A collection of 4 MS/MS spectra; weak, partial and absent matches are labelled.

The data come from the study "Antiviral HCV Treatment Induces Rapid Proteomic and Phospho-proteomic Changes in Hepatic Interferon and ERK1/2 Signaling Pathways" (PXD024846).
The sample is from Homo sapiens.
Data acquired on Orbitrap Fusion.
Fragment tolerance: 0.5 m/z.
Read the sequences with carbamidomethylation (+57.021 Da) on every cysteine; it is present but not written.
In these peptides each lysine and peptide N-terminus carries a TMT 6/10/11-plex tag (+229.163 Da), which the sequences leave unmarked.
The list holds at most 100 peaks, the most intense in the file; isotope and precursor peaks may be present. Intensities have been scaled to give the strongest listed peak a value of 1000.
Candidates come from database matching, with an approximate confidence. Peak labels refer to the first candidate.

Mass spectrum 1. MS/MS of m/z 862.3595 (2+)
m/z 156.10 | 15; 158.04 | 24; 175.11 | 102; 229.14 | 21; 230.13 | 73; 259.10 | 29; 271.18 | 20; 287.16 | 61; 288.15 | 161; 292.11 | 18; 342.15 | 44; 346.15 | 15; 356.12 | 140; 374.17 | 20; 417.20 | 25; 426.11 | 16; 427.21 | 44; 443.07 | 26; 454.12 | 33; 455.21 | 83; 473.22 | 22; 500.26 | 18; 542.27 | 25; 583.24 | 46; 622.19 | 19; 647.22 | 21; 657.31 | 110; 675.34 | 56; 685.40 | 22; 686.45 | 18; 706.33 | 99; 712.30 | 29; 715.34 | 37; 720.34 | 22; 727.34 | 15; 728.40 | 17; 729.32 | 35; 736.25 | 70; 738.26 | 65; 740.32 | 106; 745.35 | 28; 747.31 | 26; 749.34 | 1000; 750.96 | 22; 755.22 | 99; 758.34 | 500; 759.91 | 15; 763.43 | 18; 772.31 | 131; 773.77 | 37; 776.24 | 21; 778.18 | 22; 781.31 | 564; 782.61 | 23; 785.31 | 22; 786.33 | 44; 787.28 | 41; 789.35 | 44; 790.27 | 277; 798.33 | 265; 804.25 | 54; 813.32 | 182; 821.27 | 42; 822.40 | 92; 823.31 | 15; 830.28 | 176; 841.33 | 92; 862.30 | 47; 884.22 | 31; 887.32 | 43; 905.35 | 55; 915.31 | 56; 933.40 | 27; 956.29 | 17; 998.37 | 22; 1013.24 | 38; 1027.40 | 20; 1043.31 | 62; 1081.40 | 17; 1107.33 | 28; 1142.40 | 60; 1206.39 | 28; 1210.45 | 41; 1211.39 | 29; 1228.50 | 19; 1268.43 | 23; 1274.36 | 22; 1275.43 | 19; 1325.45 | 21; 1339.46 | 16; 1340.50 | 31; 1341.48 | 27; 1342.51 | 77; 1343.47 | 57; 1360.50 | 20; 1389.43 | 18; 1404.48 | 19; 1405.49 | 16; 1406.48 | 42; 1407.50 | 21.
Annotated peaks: y1 +R (175.11), y2 +L (288.15), y3 +E (417.20), b1 +G (287.16), b2 +S (374.17), b3 +V (473.22), b5 +S(ph)D (755.22), b6 +E (884.22), b7 +E (1013.24), y1-NH3 (158.04), y6-H2O (822.40), y11-H3PO4 (1339.46), b2-H2O (356.12), b3-H2O (455.21), b4-H3PO4 (542.27), b5-H3PO4 (657.31), b6-H3PO4 (786.33), b7-H3PO4 (915.31), b8-H2O (1142.40), a1 (259.10), precursor-H3PO4++ (813.32)
Matches:
1) GSVS(ph)DEEM(ox)M(ox)ELR	95%

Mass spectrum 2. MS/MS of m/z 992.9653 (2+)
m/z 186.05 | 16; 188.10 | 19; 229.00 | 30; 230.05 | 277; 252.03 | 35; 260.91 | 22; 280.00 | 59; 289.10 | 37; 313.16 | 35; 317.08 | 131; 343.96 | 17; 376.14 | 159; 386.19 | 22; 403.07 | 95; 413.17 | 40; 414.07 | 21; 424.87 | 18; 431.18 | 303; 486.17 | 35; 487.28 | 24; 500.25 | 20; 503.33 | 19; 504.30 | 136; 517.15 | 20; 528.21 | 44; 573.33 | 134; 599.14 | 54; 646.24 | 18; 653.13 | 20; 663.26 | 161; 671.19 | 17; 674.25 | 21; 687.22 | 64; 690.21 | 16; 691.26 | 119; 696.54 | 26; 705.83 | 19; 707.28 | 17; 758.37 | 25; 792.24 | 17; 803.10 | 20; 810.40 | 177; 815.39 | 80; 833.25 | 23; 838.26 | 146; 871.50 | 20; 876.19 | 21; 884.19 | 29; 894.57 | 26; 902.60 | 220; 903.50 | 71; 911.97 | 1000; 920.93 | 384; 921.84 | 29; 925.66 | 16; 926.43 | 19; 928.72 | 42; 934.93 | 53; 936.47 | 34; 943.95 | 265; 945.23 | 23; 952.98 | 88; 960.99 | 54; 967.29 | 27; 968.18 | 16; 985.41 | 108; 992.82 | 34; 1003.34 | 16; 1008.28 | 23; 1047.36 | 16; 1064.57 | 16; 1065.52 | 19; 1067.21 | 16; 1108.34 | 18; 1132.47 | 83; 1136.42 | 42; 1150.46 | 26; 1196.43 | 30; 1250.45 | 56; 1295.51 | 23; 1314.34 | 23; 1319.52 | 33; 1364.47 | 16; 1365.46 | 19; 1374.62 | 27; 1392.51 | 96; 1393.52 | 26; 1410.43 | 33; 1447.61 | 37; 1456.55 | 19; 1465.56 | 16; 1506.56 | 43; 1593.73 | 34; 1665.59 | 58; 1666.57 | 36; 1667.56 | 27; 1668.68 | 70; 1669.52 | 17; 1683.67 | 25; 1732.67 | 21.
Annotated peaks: y1 +K (376.14), y2 +Q (504.30), y12 (1668.68), b1 +S (317.08), b2 +N (431.18), b3 +P (528.21), b4 +Y (691.26), b5 +F (838.26), b6 +M(ox) (985.41), y2-H2O (486.17), y3-H3PO4 (573.33), y4-H3PO4 (687.22), y5-H3PO4 (758.37), y6-H3PO4 (815.39), y7-H3PO4 (902.60), y9-H3PO4 (1196.43), y11-H3PO4 (1456.55), b2-H2O (413.17), b4-NH3 (674.25), b6-H2O (967.29), a1 (289.10), a2 (403.07), a3 (500.25), a4 (663.26), a5 (810.40), precursor-H3PO4++ (943.95), y7-H3PO4 iso1 (903.50), b6-H2O iso1 (968.18), y12 iso1 (1669.52)
Matches:
1) SNPYFM(ox)SGANS(ph)QK	99%

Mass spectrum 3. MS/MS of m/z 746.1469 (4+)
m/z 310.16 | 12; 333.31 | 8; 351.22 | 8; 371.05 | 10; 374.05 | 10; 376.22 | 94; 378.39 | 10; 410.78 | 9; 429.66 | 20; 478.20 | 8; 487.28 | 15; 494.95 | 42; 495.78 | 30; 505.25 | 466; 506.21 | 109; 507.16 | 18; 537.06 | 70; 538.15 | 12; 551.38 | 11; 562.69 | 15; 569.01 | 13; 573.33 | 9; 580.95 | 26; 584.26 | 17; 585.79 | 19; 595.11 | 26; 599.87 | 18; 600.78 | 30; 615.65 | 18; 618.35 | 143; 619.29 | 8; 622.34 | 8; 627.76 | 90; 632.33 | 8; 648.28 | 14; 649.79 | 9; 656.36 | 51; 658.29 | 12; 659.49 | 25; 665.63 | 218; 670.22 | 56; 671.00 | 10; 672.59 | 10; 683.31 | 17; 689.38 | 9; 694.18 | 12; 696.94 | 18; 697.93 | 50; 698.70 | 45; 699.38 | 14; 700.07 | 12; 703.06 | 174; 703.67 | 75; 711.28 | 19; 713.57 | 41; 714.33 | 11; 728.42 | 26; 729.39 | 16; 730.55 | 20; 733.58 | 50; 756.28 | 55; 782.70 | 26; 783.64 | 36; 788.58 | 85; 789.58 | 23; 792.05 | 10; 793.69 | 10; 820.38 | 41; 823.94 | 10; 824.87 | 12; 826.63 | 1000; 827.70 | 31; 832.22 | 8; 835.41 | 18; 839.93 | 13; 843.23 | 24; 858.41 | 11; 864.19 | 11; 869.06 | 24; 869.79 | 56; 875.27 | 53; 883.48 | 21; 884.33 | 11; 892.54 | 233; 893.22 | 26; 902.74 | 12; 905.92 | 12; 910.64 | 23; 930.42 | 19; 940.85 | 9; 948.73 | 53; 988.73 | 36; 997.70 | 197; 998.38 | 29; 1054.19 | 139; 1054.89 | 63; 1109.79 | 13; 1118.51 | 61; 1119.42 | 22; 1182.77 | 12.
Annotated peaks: y1 +K (376.22), y2 +E (505.25), y3 +L (618.35), b12++ (892.54), b14++ +PL (997.70), b15++ +L (1054.19), b16++ +E (1118.51), y4-H2O (728.42), b6-H3PO4++ (537.06), b11-H2O++ (826.63), b14-H3PO4++ (948.73), y2 iso1 (506.21), y3 iso1 (619.29), y4-H2O iso1 (729.39)
Matches:
1) TDSVKT(ph)PESEGNPLLEQLEK	55%
2) TDS(ph)VKTPESEGNPLLEQLEK	20%
3) T(ph)DSVKTPESEGNPLLEQLEK	15%
4) TDSVKTPES(ph)EGNPLLEQLEK	5%
The doubt is over which residue is modified.

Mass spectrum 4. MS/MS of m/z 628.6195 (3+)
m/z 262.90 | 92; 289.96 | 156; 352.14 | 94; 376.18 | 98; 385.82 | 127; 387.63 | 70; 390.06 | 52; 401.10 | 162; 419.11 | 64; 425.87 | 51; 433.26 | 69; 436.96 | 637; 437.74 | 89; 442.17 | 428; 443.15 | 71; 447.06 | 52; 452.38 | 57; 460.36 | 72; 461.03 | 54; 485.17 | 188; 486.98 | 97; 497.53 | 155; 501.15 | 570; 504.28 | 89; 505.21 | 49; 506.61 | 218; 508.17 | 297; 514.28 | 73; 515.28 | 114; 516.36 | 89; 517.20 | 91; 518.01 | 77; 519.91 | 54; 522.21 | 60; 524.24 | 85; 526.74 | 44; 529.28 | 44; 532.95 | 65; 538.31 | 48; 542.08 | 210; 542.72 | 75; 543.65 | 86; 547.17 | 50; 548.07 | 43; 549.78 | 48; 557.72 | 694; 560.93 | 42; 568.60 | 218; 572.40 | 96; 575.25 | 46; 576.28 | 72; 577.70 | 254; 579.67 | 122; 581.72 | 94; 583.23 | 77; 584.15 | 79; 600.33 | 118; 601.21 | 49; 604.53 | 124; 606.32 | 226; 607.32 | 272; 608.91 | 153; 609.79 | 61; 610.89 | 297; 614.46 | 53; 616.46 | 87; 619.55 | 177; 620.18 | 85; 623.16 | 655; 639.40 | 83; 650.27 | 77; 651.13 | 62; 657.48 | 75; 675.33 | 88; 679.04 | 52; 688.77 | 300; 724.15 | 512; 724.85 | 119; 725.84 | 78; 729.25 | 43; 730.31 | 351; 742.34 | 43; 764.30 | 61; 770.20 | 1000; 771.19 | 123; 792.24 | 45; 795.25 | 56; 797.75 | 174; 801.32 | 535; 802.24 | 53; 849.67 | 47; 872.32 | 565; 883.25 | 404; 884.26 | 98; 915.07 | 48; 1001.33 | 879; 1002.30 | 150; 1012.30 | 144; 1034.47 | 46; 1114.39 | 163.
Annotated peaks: y2 +DR (289.96), y4 +AF (508.17), y5 +D (623.16), y6 +M(ox) (770.20), y7 +I (883.25), y7++ (442.17), y8 +E (1012.30), y8++ (506.61), y9++ +A (542.08), y10++ +A (577.70), b3 +SS(ph)V (583.23), b4 +F (730.31), b5 +A (801.32), b6 +A (872.32), b7 +E (1001.33), b7++ (501.15), b8 +I (1114.39), b8++ (557.72), b10++ +M(ox)D (688.77), b11++ +A (724.15), b12++ +F (797.75), y3-H2O (419.11), b3-H3PO4 (485.17), b11-H3PO4++ (675.33), y6 iso1 (771.19), b5 iso1 (802.24), y7 iso1 (884.26), b7 iso1 (1002.30)
Matches:
1) SS(ph)VFAAEIM(ox)DAFDR	60%
2) S(ph)SVFAAEIM(ox)DAFDR	40%
The doubt is over which residue is modified.